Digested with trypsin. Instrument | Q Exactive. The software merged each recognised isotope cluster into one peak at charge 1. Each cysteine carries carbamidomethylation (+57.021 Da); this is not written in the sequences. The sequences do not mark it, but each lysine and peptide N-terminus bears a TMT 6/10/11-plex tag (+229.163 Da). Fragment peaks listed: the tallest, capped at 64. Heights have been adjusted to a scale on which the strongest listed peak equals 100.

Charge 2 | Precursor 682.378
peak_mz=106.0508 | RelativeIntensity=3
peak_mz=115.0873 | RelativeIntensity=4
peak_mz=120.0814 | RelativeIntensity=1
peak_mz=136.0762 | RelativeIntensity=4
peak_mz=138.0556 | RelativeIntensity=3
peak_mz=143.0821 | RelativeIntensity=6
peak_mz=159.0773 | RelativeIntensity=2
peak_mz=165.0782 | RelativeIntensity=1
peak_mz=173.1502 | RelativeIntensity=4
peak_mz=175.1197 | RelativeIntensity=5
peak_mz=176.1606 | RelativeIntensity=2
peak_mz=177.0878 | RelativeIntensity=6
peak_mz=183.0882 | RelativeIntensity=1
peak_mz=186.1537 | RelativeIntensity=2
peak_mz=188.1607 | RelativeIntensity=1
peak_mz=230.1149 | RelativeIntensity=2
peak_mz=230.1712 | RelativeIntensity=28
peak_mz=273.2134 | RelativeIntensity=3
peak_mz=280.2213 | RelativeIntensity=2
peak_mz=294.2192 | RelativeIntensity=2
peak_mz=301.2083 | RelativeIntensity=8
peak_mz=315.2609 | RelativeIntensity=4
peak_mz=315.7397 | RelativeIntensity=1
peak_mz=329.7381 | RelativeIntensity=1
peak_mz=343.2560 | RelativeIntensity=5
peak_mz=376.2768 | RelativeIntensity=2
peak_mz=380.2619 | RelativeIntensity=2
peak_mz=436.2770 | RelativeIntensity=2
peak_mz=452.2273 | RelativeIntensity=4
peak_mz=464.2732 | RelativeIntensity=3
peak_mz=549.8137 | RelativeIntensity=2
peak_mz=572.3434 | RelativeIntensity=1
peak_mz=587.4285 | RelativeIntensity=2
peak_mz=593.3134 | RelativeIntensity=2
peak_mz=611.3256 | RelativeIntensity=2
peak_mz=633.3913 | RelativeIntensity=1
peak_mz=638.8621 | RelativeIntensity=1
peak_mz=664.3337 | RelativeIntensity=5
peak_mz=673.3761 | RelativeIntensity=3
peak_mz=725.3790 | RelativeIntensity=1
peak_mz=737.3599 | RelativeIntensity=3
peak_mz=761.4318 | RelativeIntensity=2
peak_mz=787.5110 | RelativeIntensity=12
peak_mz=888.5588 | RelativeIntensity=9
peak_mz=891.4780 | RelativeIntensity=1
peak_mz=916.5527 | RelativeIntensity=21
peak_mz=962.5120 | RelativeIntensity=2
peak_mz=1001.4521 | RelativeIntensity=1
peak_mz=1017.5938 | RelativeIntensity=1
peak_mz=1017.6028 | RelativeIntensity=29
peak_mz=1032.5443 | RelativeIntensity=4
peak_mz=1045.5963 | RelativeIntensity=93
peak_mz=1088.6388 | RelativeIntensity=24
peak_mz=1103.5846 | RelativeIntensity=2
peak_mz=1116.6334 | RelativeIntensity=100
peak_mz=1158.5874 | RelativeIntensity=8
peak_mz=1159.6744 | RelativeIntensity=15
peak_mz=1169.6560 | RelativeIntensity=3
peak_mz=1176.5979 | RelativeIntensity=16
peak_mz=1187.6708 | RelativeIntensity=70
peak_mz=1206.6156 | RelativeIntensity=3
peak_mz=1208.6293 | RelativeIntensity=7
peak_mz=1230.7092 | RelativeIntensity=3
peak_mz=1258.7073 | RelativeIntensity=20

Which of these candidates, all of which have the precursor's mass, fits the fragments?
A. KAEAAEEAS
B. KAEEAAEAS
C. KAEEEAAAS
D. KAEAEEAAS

Best fit: C

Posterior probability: 99%
Fragment assignments: 106.0508 = y1, 115.0873 = int(AA-CO), 143.0821 = int(AA), 159.0773 = y2-H2O, 177.0878 = y2, 230.1149 = y3-H2O, 230.1712 = intact tag, 549.8137 = b6-H2O++, 587.4285 = b1, 673.3761 = precursor-H2O++, 787.5110 = b3, 888.5588 = a4, 916.5527 = b4, 1017.6028 = a5, 1045.5963 = b5, 1088.6388 = a6, 1116.6334 = b6, 1159.6744 = a7, 1169.6560 = b7-H2O, 1187.6708 = b7, 1230.7092 = a8, 1258.7073 = b8